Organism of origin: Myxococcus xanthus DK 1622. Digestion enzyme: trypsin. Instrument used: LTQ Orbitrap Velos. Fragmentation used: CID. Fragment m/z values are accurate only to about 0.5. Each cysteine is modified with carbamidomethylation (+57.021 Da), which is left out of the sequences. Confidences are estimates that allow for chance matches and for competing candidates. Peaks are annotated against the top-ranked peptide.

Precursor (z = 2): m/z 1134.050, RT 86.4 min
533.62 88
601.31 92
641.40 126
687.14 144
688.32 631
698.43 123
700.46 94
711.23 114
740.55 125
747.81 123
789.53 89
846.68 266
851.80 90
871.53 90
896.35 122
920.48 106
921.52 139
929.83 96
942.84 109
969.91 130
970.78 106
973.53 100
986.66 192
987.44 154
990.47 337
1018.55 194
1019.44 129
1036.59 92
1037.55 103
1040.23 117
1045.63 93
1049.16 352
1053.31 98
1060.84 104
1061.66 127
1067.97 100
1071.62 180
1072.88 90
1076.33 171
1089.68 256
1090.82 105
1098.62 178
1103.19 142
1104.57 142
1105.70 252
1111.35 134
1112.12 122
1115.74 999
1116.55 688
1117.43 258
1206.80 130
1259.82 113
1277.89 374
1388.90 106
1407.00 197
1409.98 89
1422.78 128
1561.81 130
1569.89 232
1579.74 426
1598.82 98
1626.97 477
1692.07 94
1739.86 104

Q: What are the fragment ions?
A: 688.32: y6+, 789.53: y7+, 846.68: y8+, 990.47: y10+, 1105.70: y11+, 1206.80: y12+, 1407.00: y14+, 1569.89: y15+, 1626.97: y16+, 1739.86: y17+, 1049.16: y20++, 641.40: b6+, 698.43: b7+, 1061.66: b10+, 1579.74: b16+, 1388.90: y14-H2O+, 1259.82: b12-H2O+ or y13-H2O+, 1277.89: y13+ or b12+

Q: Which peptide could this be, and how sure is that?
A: {"GIPLFIGYEATDGSGTPEGTER": "99%"}

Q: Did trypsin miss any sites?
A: None.

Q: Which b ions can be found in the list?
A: b6, b7, b10 and b16.